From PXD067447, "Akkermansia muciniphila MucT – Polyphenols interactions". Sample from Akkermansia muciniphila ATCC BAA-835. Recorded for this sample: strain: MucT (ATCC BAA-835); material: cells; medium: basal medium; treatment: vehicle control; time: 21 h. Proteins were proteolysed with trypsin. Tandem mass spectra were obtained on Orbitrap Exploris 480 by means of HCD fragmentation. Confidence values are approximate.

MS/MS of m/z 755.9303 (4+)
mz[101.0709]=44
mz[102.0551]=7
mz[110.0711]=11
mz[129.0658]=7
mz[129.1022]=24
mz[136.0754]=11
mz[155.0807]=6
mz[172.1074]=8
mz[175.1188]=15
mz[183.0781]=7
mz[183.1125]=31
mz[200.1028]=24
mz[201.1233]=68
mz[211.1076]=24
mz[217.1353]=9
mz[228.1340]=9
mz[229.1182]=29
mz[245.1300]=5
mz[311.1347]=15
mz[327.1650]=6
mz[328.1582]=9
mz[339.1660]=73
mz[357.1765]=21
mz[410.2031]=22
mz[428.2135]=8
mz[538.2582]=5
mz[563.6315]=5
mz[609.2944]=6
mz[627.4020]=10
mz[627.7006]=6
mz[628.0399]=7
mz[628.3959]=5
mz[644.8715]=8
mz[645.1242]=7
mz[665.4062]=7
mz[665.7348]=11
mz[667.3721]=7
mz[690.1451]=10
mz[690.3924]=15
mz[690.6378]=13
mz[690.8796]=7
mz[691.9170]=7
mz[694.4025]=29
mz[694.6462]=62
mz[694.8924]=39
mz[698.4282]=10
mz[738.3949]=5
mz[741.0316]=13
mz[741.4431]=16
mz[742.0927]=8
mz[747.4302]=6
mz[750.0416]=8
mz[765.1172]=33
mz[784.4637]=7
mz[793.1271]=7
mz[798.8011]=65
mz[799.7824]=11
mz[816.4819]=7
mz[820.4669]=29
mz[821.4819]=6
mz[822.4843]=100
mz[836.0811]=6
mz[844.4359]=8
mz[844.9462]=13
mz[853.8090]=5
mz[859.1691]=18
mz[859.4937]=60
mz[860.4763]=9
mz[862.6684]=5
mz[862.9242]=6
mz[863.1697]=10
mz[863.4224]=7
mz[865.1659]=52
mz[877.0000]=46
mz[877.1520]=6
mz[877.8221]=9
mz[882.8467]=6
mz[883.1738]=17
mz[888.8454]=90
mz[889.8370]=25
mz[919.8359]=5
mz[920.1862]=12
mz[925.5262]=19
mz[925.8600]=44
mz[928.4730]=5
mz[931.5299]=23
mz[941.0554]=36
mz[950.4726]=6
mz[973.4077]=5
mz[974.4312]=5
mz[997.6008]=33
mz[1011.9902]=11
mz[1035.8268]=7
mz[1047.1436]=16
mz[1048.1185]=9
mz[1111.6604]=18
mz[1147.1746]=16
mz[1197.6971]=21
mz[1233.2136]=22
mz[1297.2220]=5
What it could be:
#1 EVQAQATAEVLKLEQEGKAQALLIQRR (99%)
Monoisotopic mass: 3019.6778 Da; Explained intensity: 58%; Bonds covered: 15 of 26; Protein match: Band 7 protein (Amuc_0578, B2UPD8); Protein positions: 312-338; Observed mass: 3019.692 Da; Residues whose order the peaks leave open: E1-V2, E14-Q15, G17-R26
Labelled peaks:
101.0709	imm Q
102.0551	a1
172.1074	QA-CO internal
175.1188	y1
200.1028	QA internal
201.1233	a2
211.1076	b2-H2O
228.1340	VQ internal
229.1182	b2
339.1660	b3-H2O
357.1765	b3
410.2031	b4-H2O
428.2135	b4
538.2582	b5-H2O
609.2944	b6-H2O
627.4020	y11²⁺
627.7006	y16³⁺
628.0399	y16³⁺ M+1
665.4062	y17³⁺
665.7348	y17³⁺ M+1
691.9170	y12²⁺
698.4282	y18³⁺
741.4431	y19³⁺
747.4302	y13-NH3²⁺
765.1172	y20³⁺
798.8011	y21³⁺
820.4669	y14²⁺
822.4843	y22³⁺
865.1659	y23³⁺
877.0000	y15²⁺
888.8454	y24³⁺
931.5299	y25³⁺
941.0554	y16²⁺
997.6008	y17²⁺
1047.1436	y18²⁺
1111.6604	y19²⁺
1147.1746	y20²⁺
1197.6971	y21²⁺
1233.2136	y22²⁺